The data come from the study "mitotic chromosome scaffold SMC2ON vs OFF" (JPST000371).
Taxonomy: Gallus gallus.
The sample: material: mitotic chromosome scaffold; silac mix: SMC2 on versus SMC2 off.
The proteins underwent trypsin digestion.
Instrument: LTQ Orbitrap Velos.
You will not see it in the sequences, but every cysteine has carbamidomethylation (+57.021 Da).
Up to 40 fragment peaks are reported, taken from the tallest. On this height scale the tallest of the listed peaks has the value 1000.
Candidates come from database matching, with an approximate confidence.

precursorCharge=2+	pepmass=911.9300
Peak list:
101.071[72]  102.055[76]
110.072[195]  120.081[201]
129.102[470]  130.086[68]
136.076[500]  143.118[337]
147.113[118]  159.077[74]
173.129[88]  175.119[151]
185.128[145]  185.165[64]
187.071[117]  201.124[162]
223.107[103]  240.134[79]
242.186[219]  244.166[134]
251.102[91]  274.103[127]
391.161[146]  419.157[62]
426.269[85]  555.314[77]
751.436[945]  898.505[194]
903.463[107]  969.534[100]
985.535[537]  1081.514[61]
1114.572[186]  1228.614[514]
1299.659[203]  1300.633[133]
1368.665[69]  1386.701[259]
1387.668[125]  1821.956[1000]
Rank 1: ADSYSANESFPVEQLR(+10.01)
Posterior probability: 99%
Other contenders: n/a
PTMs: a heavy SILAC label on R16; Chemical formula: C72[13C]6H117N17[15N]4O29; Precursor error: +2.5 ppm; Bonds covered: 12 of 15; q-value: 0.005; Neutral mass: 1821.845 Da
Peak labels:
y1 +R(+10.01)	185.128
y3 +QL	426.269
y4 +E	555.314
y6 +PV	751.436
y7 +F	898.505
y8 +S	985.535
y9 +E	1114.572
y10 +N	1228.614
y11 +A	1299.659
y12 +S	1386.701
b2 +AD	187.071
b3 +S	274.103
y12-H2O	1368.665
b4-H2O	419.157
a2	159.077
internal SY-CO	223.107
internal SY	251.102
Q immonium	101.071
E immonium	102.055
F immonium	120.081
Y immonium	136.076